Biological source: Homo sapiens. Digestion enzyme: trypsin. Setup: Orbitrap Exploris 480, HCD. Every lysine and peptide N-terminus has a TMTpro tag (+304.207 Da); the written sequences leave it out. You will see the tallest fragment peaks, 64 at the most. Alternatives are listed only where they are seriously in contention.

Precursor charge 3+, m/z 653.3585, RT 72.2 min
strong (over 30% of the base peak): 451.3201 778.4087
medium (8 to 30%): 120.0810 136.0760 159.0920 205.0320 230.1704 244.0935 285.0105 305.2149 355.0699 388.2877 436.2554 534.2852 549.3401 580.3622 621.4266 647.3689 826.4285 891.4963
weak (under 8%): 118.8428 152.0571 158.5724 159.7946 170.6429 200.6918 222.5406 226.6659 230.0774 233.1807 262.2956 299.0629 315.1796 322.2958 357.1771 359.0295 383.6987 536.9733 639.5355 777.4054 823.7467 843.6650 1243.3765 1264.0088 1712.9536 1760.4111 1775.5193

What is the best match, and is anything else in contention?
MLNDILQDMEK
Match probability: 0.99

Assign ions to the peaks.
451.32: y1 +K
580.36: y2 +E
826.43: y4 +DM
534.29: y6^2 +LQ
436.26: b1 +M
549.34: b2 +L
778.41: b4 +ND
891.50: b5 +I
230.08: int(ND)
244.09: int(QD)
357.18: int(LQD)
305.21: cleaved tag